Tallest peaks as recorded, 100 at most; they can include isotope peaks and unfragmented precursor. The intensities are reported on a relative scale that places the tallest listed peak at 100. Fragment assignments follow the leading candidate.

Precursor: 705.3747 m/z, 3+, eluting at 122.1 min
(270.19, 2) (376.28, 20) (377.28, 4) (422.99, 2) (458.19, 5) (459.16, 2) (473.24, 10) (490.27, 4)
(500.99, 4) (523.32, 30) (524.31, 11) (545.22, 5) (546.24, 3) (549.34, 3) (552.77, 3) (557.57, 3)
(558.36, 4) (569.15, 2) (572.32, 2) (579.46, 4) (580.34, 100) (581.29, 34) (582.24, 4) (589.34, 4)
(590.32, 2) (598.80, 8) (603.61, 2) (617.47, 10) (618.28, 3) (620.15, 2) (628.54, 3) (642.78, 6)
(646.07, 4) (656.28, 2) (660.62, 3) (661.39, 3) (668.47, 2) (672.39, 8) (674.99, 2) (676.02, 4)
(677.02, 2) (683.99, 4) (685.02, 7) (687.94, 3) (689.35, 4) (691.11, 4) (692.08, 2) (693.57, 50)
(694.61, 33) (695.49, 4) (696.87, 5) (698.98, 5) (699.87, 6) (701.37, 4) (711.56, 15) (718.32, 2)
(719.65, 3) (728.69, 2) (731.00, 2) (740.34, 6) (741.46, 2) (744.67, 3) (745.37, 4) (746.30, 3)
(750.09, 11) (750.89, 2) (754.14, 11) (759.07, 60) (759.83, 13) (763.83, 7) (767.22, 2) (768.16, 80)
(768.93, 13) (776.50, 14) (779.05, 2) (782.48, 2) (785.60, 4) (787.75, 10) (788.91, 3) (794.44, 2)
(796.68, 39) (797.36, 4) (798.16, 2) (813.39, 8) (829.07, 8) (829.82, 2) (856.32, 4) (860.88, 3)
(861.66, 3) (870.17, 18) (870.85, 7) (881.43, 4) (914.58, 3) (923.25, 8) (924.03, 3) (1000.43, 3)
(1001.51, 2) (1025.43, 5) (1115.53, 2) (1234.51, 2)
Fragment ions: y1 at 376.28, y2 at 523.32, y3 at 580.34, y4 at 693.57, y5 at 794.44, y6 at 881.43, y14++ at 923.25, b2 at 270.19, b9++ at 552.77, b10++ at 617.47, b12++ at 711.56, b13++ at 768.16, b14++ at 796.68, b15++ at 870.17, y5-H2O at 776.50, b13-H2O++ at 759.07, b14-H2O++ or b14-NH3++ at 787.75, y1 isotope at 377.28, y2 isotope at 524.31, y3 isotope at 581.29
Candidate: IRPGEFEQFESTIGFK[+229.1629] (prob. 0.99)
PTMs: a TMT 6/10/11-plex tag on K16 | Calculated monoisotopic mass: 2113.1047 Da | Protein match: Band 4.1-like protein 3 (EPB41L3, Q9Y2J2) | Neutral mass: 2113.102 Da

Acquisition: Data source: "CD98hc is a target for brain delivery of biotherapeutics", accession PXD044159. organism=Homo sapiens. Digestion: trypsin. Fragmentation by CID; spectra measured on Orbitrap Fusion. Fragments were measured at unit resolution, so match them within 0.5 m/z.